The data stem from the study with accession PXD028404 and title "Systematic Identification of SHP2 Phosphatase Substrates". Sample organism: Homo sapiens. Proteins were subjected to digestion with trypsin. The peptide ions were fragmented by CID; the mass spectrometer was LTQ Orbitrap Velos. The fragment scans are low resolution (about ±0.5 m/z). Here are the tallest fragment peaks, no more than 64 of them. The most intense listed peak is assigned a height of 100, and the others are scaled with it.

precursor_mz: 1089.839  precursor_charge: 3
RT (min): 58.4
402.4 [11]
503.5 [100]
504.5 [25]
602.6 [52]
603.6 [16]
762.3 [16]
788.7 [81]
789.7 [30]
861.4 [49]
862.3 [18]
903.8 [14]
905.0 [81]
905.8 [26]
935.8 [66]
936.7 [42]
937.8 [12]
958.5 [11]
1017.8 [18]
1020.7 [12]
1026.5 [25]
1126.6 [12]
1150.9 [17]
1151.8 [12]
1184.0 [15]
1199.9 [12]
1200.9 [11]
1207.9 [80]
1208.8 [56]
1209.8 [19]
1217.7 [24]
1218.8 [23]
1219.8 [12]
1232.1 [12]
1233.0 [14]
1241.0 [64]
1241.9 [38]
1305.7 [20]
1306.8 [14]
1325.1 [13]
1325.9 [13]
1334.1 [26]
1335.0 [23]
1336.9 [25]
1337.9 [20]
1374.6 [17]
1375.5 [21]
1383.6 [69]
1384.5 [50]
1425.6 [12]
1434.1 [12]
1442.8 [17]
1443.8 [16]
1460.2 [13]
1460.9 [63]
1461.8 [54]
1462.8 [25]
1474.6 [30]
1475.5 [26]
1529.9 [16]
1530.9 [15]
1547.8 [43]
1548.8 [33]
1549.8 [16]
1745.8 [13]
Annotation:
402.4 → y3
503.5 → y4
602.6 → y5
788.7 → y6
935.8 → y7
1150.9 → y9
1207.9 → y10
1336.9 → y11
762.3 → y12^2+
861.4 → y14^2+
1017.8 → b9
1460.9 → b12
1745.8 → b15
1241.0 → b21^2+
1334.1 → b22^2+
1383.6 → b23^2+
504.5 → y4 M+1
603.6 → y5 M+1
789.7 → y6 M+1
936.7 → y7 M+1
1151.8 → y9 M+1
1208.8 → y10 M+1
1337.9 → y11 M+1
1461.8 → b12 M+1
Sequence: LSALEM(+15.99)LENS(+79.97)LYSPTWEGSQFWVTVQR
Certainty: 0.35
Competing matches: LSALEM(+15.99)LENSLYS(+79.97)PTWEGSQFWVTVQR - 0.30; LSALEM(+15.99)LENSLY(+79.97)SPTWEGSQFWVTVQR - 0.20; LS(+79.97)ALEM(+15.99)LENSLYSPTWEGSQFWVTVQR - 0.15
Same sequence; the site is what is uncertain.
Protein's organism: Homo sapiens